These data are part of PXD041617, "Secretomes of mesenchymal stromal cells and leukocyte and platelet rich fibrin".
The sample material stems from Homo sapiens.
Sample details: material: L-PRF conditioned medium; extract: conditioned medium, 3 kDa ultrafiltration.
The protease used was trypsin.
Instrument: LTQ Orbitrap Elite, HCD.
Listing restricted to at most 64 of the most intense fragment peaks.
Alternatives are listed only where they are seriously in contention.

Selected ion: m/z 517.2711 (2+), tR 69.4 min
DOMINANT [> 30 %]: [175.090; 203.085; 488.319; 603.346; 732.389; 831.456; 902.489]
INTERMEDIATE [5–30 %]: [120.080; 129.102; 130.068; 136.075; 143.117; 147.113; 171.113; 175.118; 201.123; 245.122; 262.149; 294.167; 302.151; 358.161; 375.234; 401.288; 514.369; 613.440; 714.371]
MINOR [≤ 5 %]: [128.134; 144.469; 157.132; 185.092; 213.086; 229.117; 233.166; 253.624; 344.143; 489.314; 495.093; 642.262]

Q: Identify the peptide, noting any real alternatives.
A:
1. MAVEDIISR - 0.99

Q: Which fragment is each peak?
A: 175.118: y1 | 262.149: y2 | 375.234: y3 | 488.319: y4 | 603.346: y5 | 732.389: y6 | 831.456: y7 | 902.489: y8 | 203.085: b2 | 302.151: b3 | 245.122: y2-NH3 | 714.371: y6-H2O | 175.090: a2 | 143.117: int(AV-CO) | 171.113: int(AV) | 201.123: int(IS) | 229.117: int(VE) | 344.143: int(VED) | 358.161: int(EDI)

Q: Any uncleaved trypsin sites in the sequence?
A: None present.

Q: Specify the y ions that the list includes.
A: y1, y2, y3, y4, y5, y6, y7 and y8.

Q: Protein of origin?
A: Complement component C8 alpha chain (C8A, P07357), residues 414 to 422.